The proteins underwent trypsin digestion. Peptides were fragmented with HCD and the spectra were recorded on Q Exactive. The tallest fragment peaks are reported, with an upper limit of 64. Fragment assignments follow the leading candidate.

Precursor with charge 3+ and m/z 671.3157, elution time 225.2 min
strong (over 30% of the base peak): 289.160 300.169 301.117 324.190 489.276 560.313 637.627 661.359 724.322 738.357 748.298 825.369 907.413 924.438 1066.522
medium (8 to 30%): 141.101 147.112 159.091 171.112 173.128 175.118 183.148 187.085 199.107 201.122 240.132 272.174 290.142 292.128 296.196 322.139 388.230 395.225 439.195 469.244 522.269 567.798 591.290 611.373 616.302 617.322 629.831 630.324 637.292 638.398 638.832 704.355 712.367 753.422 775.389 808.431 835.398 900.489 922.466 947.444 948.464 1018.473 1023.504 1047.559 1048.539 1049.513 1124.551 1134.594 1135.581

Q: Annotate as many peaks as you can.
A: y1 147.112, immonium W 159.091, a2 171.112, b2 199.107, y9²⁺ 567.798, y16³⁺ 637.627, y5 638.398, y11²⁺ 704.355, y6 753.422, y7 900.489, y15²⁺ 907.413, y8 1047.559, y9 1134.594

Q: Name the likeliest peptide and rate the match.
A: TPSGM[Oxidation]DSWSFFDHLLQK [90%]